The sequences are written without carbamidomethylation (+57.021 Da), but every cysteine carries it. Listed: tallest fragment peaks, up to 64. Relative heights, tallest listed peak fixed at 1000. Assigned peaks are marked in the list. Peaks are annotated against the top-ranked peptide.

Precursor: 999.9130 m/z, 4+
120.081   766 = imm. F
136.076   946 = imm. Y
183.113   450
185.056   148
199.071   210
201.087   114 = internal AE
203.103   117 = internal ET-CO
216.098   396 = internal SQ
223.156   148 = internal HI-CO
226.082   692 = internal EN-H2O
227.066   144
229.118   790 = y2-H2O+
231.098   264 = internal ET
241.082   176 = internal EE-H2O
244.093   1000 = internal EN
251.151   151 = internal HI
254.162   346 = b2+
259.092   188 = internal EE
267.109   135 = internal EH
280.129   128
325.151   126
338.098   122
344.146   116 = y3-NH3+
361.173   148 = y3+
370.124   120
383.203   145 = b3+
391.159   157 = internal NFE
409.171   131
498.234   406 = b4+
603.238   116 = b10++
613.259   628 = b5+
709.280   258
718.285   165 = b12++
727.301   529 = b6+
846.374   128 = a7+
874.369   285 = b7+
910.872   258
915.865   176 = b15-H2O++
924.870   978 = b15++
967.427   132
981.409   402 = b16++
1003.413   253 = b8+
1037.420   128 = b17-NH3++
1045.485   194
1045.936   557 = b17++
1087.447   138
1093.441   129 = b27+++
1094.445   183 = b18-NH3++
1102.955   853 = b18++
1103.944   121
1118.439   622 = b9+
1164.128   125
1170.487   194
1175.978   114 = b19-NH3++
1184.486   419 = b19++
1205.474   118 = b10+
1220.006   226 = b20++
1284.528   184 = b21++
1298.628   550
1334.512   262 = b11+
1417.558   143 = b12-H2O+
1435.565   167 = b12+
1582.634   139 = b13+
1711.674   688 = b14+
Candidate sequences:
1. RPEDDNFEDSETFEHIENYAEEENNHSQTENEV (0.99)
PTMs: none; Elemental formula: C165H234N46O71; Calculated monoisotopic mass: 3995.6114 Da; Error: +2.9 ppm; Share of listed intensity explained: 82%; Bond coverage: 22 of 32; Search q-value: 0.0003; Organism: Treponema denticola; Precursor neutral mass: 3995.623 Da; Residues the ladder does not order: R1-P2, E22-S27, Q28-E30, N31-V33

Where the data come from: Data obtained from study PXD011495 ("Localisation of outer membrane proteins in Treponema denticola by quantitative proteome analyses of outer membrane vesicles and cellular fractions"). The origin of the sample is Treponema denticola ATCC 35405. Proteolysis: trypsin. Instrument = Q Exactive; fragmentation = HCD.